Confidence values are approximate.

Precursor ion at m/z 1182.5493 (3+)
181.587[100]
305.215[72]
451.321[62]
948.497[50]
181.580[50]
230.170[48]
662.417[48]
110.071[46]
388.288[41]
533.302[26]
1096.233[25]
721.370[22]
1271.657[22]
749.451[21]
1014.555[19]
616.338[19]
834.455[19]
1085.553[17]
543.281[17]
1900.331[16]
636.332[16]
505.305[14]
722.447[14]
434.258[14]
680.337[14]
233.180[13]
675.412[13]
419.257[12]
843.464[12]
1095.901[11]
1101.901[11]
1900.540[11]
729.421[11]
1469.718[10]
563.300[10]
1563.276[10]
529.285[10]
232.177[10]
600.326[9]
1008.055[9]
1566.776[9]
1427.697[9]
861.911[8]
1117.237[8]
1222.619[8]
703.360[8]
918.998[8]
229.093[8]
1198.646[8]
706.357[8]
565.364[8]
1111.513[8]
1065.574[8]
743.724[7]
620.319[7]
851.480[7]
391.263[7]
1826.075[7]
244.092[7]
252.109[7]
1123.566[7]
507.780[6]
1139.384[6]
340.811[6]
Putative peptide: (tmtpro)-NNM(ox)INS(ph)EDDIK(tmtpro)T(ph)DQEYERDK(tmtpro)
Est. probability: 99%
Competing matches: nothing close
Modifications: a TMTpro tag on the N-terminus, oxidation on M3, phosphorylation on S6, a TMTpro tag on K11, phosphorylation on T12 and a TMTpro tag on K20 | Chemical formula: C123[13C]21H234N32[15N]6O58P2S | Theoretical neutral mass: 3544.6252 Da | Share of listed intensity explained: 31% | Cleavages seen: 7 of 19 | Protein's organism: Plasmodium falciparum | Precursor neutral mass: 3544.626 Da | Residues whose order the peaks leave open: I4-D13, Q14-E15, Y16-E17, R18-D19
Ion assignments: 451.321 (y1), 722.447 (y3), 1014.555 (y5), 507.780 (y5(2+)), 1271.657 (y7), 636.332 (y7(2+)), 419.257 (b1), 533.302 (b2), 680.337 (b3), 563.300 (y6-18(2+)), 1469.718 (y9-98), 1008.055 (y11-98(2+)), 1065.574 (y12-98(2+)), 616.338 (b3-64), 729.421 (b4-64), 843.464 (b5-64), 391.263 (a1), 505.305 (a2), 305.215 (cleaved tag)

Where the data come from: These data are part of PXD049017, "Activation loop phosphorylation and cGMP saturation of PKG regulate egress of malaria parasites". Derived from Plasmodium falciparum 3D7. The sample: strain: 3D7; material: schizonts; treatment: compound 2 for 2 h then washout for 15 min; extract: phosphopeptides (SMOAC TiO2 and Fe-NTA), high pH reversed-phase fraction; tmt mix: PKG-GFP control, pkg T695A and pkg T695E lines (rapamycin treated), 3 biological x 2 technical replicates; fraction: 4. Cleaved with trypsin. The mass spectrometer used was Orbitrap Eclipse, with HCD as the fragmentation method.